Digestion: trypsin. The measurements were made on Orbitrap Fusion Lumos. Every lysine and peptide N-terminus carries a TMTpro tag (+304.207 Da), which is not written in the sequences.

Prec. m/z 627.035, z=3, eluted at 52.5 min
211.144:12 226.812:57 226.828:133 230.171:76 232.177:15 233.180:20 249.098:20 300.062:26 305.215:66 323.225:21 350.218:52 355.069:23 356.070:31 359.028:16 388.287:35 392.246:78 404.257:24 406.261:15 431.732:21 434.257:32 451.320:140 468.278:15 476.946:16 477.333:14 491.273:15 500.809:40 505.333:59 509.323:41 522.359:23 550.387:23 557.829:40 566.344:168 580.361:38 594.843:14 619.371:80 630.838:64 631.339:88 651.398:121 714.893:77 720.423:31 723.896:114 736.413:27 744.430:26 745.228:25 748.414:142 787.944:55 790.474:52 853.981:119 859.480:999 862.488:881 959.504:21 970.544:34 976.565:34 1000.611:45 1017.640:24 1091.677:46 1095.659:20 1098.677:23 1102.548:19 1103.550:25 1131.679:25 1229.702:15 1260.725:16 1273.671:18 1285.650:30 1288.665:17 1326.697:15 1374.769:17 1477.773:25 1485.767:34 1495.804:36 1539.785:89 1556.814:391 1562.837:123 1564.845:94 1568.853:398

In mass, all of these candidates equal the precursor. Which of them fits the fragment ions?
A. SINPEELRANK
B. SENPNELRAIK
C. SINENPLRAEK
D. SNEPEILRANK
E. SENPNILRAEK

(C)
b and y ion matches: 8 for A, 4 for B, 17 for C, 4 for D and 8 for E.

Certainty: confident, 98%
Interpreted peaks:
305.22: tag ion
392.25: b1
404.26: y4++
451.32: y1
477.33: a2
500.81: y6-NH3++
505.33: b2
509.32: y6++
557.83: y7-NH3++
566.34: y7++
580.36: y2
619.37: b3
651.40: y3
714.89: b10++
720.42: a4
744.43: y10++
748.41: b4
790.47: y4-NH3
959.50: b6
1000.61: y6-NH3
1017.64: y6
1131.68: y7
1260.73: y8
1374.77: y9